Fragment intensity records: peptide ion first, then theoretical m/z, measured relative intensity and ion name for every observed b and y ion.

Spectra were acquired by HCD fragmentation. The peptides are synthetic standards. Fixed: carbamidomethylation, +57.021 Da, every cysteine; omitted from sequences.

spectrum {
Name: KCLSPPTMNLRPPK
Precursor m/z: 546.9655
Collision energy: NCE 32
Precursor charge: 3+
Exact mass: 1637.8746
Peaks
	147.113 | 497 y1
	171.113 | 163 y3 2+
	244.166 | 143 y2
	249.163 | 132 y4 2+
	289.133 | 119 b2
	293.655 | 151 b5 2+
	341.218 | 357 y3
	362.727 | 102 y6 2+
	402.217 | 465 b3
	428.247 | 87 y7 2+
	489.249 | 667 b4
	497.319 | 348 y4
	527.297 | 135 y9 2+
	575.824 | 999 y10 2+
	586.302 | 401 b5
	610.404 | 268 y5
	619.340 | 217 y11 2+
	649.839 | 196 b11 2+
	675.882 | 72 y12 2+
	698.365 | 124 b12 2+
	724.446 | 887 y6
	755.897 | 172 y13 2+
	784.402 | 380 b7
	855.487 | 520 y7
	956.535 | 308 y8
	1053.587 | 257 y9
	1150.640 | 80 y10
	1237.672 | 72 y11
}

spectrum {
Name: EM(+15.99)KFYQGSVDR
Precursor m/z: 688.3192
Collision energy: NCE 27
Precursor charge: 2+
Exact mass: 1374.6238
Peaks
	175.119 | 358 y1
	277.085 | 185 b2
	290.146 | 80 y2
	389.214 | 77 y3
	405.180 | 64 b3
	476.246 | 75 y4
	533.268 | 558 y5
	550.280 | 655 y9 2+
	552.249 | 146 b4
	623.798 | 271 y10 2+
	661.326 | 449 y6
	715.312 | 68 b5
	824.390 | 999 y7
	843.371 | 30 b6
	971.458 | 798 y8
	1099.553 | 290 y9
	1201.519 | 57 b10
}

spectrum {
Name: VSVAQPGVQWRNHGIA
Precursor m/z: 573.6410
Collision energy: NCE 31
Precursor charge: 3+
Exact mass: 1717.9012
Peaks
	187.108 | 235 b2
	203.139 | 5 y2
	260.160 | 5 y3
	286.176 | 43 b3
	357.213 | 43 b4
	397.219 | 21 y4
	427.225 | 2 y7 2+
	485.272 | 16 b5
	491.254 | 15 y8 2+
	511.262 | 9 y5
	540.789 | 8 y9 2+
	569.299 | 36 y10 2+
	582.325 | 9 b6
	617.826 | 999 y11 2+
	639.346 | 5 b7
	667.363 | 32 y6
	681.855 | 49 y12 2+
	717.373 | 204 y13 2+
	758.892 | 18 b14 2+
	766.908 | 119 y14 2+
	810.424 | 159 y15 2+
	853.443 | 48 y7
	981.501 | 48 y8
	1080.570 | 10 y9
	1137.591 | 23 y10
	1234.644 | 181 y11
}

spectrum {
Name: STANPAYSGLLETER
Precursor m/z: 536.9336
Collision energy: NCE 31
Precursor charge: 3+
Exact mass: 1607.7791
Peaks
	175.119 | 914 y1
	189.087 | 504 b2
	304.162 | 120 y2
	374.167 | 330 b4
	405.209 | 181 y3
	471.220 | 182 b5
	534.252 | 978 y4
	542.257 | 367 b6
	618.317 | 250 y11 2+
	647.336 | 999 y5
	705.320 | 180 b7
	817.441 | 228 y7
	849.374 | 459 b9
	904.473 | 225 y8
	962.458 | 148 b10
	1067.537 | 171 y9
	1138.574 | 114 y10
	1235.627 | 70 y11
}

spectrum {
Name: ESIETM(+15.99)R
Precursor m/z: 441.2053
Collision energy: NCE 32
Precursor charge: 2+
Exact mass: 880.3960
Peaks
	175.119 | 150 y1
	217.082 | 117 b2
	276.626 | 5 y4 2+
	322.154 | 139 y2
	330.166 | 13 b3
	333.168 | 63 y5 2+
	423.202 | 742 y3
	552.245 | 999 y4
	665.329 | 207 y5
	752.361 | 58 y6
}

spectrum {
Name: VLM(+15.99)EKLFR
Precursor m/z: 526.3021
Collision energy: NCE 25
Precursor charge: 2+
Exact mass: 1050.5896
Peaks
	175.119 | 130 y1
	213.160 | 276 b2
	322.187 | 143 y2
	360.195 | 104 b3
	420.226 | 999 y6 2+
	435.271 | 176 y3
	476.768 | 956 y7 2+
	489.238 | 92 b4
	563.366 | 179 y4
	617.333 | 30 b5
	692.409 | 378 y5
	730.417 | 67 b6
	839.444 | 662 y6
	952.528 | 28 y7
}

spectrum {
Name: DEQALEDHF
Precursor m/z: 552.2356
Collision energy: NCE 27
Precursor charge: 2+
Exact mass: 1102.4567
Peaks
	166.086 | 157 y1
	245.077 | 516 b2
	303.145 | 176 y2
	330.653 | 52 y5 2+
	366.172 | 14 y6 2+
	373.135 | 382 b3
	418.172 | 256 y3
	430.201 | 136 y7 2+
	444.173 | 293 b4
	547.215 | 523 y4
	557.257 | 41 b5
	660.299 | 662 y5
	731.336 | 999 y6
	859.394 | 360 y7
}

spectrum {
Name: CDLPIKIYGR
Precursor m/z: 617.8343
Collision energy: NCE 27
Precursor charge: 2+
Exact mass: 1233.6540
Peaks
	175.119 | 249 y1
	232.140 | 55 y2
	276.065 | 614 b2
	389.149 | 387 b3
	395.204 | 200 y3
	423.763 | 353 y7 2+
	480.305 | 815 y8 2+
	486.202 | 63 b4
	508.288 | 165 y4
	537.819 | 60 y9 2+
	636.383 | 197 y5
	749.467 | 60 y6
	846.520 | 999 y7
	959.604 | 90 y8
}

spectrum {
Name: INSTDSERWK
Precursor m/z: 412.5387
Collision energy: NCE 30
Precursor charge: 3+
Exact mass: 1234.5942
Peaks
	147.113 | 167 y1
	228.134 | 150 b2
	245.150 | 12 y3 2+
	315.166 | 14 b3
	333.192 | 84 y2
	353.188 | 317 y5 2+
	410.701 | 222 y6 2+
	452.212 | 181 b8 2+
	461.225 | 440 y7 2+
	489.293 | 186 y3
	504.741 | 999 y8 2+
	561.762 | 749 y9 2+
	618.336 | 145 y4
	705.368 | 536 y5
	820.395 | 719 y6
	903.417 | 49 b8
	921.442 | 340 y7
	1008.474 | 66 y8
}

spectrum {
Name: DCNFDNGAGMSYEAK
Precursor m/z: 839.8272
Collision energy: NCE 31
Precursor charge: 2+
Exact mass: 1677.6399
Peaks
	147.113 | 232 y1
	218.150 | 429 y2
	276.065 | 999 b2
	347.193 | 127 y3
	390.108 | 305 b3
	510.256 | 330 y4
	537.176 | 290 b4
	597.288 | 565 y5
	728.328 | 123 y6
	785.350 | 763 y7
	856.387 | 250 y8
	913.408 | 789 y9
	1027.451 | 339 y10
	1142.478 | 642 y11
	1289.547 | 234 y12
	1403.590 | 100 y13
}